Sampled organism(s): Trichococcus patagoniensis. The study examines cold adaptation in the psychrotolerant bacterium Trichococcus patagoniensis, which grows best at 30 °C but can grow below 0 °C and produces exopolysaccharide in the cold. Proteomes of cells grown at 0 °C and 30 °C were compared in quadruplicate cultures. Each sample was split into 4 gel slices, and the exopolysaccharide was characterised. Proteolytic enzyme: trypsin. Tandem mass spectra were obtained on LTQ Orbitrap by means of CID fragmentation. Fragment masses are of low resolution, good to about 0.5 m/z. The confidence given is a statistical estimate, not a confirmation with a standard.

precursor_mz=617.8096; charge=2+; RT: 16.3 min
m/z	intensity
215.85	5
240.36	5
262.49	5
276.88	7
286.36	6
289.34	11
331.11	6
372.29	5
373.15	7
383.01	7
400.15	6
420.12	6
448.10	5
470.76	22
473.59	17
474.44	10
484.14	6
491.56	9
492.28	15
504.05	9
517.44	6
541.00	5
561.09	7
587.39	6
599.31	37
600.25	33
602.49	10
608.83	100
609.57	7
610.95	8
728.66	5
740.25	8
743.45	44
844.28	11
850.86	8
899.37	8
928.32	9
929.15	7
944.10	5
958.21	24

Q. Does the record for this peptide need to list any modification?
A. No modifications to list.

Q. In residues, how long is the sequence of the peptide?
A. 10 amino acid residues.

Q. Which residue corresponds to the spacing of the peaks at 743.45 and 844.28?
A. The step is 100.83; threonine (T) has residue mass 101.05 and matches it.

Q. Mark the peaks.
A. {"608.83": "p-H2O++", "743.45": "y6", "958.21": "y8", "470.76": "y8-H2O++", "492.28": "b4", "844.28": "y7", "289.34": "y2", "928.32": "b8-H2O", "373.15": "b3-H2O", "929.15": "b8-H2O iso1", "517.44": "y4", "372.29": "y6++"}

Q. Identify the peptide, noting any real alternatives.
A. LYNTPEEVNR (0.99)

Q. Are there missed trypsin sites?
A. No missed sites.

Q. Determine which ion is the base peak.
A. m/z 608.83 is identified as p-H2O++, representing the whole peptide after loss of water.